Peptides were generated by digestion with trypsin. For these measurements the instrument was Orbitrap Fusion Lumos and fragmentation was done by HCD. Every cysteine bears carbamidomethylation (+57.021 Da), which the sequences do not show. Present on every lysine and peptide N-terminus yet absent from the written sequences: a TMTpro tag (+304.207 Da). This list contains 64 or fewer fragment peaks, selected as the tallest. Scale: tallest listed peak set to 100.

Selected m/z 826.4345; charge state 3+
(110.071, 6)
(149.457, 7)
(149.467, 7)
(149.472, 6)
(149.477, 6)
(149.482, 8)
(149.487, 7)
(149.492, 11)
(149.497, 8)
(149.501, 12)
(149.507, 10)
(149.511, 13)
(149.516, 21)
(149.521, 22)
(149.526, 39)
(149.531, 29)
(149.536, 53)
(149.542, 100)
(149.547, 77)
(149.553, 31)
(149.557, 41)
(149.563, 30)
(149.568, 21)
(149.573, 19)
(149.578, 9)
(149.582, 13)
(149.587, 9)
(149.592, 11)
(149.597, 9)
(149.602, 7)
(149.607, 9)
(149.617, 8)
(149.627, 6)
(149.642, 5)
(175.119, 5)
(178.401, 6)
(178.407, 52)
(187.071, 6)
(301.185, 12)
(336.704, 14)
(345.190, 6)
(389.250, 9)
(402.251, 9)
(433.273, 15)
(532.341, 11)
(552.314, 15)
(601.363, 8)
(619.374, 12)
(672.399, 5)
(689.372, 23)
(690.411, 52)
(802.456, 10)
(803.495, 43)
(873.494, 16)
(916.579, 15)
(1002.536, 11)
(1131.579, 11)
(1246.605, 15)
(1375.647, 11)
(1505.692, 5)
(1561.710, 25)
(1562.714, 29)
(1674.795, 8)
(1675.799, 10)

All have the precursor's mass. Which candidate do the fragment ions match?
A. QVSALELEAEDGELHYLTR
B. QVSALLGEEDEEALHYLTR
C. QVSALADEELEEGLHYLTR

QVSALLGEEDEEALHYLTR, labeled B. b and y ion matches: 12 for A, 19 for B and 12 for C.

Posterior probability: 0.99
Explained peaks: b4 = 690.411, b5 = 803.495, y13 13C = 1562.714, y13 = 1561.710, y5 = 689.372, y7 = 873.494, b1 = 433.273, b6 = 916.579, y4 = 552.314, y10 = 1246.605, b3 = 619.374, y9 = 1131.579, b2 = 532.341, y11 = 1375.647, y8 = 1002.536, y14 13C = 1675.799, y6 = 802.456, y3 = 389.250, b3-H2O = 601.363, y14 = 1674.795, imm. H = 110.071, y5++ = 345.190, b4-H2O = 672.399, y1 = 175.119